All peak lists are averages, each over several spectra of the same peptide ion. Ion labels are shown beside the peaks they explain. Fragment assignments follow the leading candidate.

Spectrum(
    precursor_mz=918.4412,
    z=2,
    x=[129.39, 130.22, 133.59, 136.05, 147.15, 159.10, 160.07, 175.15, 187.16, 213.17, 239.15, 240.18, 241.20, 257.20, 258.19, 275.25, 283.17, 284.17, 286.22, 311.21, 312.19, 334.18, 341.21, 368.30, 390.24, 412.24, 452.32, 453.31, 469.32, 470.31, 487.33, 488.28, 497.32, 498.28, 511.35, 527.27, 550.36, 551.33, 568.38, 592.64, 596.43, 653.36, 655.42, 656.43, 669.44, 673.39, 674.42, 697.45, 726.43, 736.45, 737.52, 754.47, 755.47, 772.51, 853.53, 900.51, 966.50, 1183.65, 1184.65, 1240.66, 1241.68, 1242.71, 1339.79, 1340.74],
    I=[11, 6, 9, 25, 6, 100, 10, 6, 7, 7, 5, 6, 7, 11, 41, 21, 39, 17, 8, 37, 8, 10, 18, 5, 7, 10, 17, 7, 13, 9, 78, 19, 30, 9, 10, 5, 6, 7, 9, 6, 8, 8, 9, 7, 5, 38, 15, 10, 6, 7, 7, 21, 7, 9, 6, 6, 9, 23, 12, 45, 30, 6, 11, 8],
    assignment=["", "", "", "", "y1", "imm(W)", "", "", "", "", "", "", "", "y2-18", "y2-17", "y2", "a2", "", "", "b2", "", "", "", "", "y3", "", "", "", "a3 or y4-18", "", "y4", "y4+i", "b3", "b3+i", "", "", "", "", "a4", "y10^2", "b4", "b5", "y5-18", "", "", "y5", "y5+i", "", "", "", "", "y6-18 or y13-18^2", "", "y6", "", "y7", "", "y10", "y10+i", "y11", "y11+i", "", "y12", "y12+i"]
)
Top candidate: YFWVGPGEQVWPDQK
P(correct): 99%
Modifications: none | Backbone bonds with an ion: 11 of 14 | Order not shown by the fragments: Y1-F2, P6-E8

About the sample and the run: Biological source: Zea mays. Frag. method: HCD. Fragments were measured at unit resolution, so match them within 0.5 m/z.